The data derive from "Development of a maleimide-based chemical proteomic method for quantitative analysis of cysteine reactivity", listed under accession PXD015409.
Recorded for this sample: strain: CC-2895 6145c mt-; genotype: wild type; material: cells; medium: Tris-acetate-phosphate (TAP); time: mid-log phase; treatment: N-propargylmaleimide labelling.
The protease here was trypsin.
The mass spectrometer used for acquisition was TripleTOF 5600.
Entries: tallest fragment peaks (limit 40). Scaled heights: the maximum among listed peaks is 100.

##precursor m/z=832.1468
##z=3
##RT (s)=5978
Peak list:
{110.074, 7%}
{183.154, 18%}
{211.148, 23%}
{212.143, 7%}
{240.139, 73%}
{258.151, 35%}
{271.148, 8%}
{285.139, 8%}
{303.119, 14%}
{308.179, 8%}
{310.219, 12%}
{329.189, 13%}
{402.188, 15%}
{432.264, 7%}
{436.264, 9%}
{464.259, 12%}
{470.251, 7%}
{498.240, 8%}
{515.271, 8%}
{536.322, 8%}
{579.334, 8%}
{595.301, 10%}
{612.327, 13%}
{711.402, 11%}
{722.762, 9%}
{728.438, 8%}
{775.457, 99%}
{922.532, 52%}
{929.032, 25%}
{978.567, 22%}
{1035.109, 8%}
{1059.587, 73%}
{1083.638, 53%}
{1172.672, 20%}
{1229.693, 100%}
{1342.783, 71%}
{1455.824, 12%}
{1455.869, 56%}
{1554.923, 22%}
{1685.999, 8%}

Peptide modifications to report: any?
None to report.

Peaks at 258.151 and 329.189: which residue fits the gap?
Spacing 71.038 -> alanine (A), residue mass 71.037.

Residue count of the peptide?
24 residues.

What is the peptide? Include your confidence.
GTVAPLVGNMVLLGIHFPVFSAVR 0.99

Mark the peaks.
- imm(H), 110.07
- internal PL-CO, 183.15
- internal PL, 211.15
- b3-H2O, 240.14
- b3, 258.15
- internal HF, 285.14
- internal GNM, 303.12
- internal PLV, 310.22
- b4, 329.19
- internal VGNM, 402.19
- y4, 432.26
- y5, 579.33
- internal PLVGNM, 612.33
- y13(2+), 728.44
- y7, 775.46
- y8, 922.53
- y17(2+), 929.03
- y18(2+), 978.57
- y19(2+), 1035.11
- y9, 1059.59
- y20(2+), 1083.64
- y10, 1172.67
- y11, 1229.69
- y12, 1342.78
- y13, 1455.87
- y14, 1554.92
- y15, 1686.00

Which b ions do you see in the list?
b3 and b4.

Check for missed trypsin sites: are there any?
The peptide contains none.

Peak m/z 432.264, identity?
Identity of m/z 432.264: y4 - the last 4 residues (SAVR), charge 1+.